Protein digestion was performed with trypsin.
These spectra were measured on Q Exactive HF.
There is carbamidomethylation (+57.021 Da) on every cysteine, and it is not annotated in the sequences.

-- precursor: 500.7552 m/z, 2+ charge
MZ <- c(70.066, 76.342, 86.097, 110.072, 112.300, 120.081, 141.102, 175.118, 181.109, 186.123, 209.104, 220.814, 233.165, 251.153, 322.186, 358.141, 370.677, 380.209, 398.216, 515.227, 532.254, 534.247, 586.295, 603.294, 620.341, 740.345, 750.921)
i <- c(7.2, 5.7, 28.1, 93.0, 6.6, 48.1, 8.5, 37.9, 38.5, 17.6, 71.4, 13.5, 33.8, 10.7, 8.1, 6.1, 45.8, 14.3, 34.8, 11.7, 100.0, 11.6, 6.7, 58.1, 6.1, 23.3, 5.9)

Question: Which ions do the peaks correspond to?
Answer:
70.066: Imm-P
86.097: Imm-L/I
110.072: Imm-H
120.081: Imm-F
175.118: y1
181.109: int(HA-28)
209.104: int(HA)
233.165: a2
322.186: int(LHA)
358.141: int(PME)
370.677: y6^2+
380.209: b3-18
398.216: b3
515.227: y4-17
532.254: y4
603.294: y5
740.345: y6

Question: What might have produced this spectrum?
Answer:
* FLHAPMER (99%)

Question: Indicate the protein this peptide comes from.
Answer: Aminopeptidase PepS (pepS, A0A0H2ZQA9, Streptococcus pneumoniae), residues 71 to 78.

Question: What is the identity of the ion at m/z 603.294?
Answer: m/z 603.294 is labelled y5, which refers to the last 5 residues (APMER), charge 1+.

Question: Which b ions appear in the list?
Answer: b3.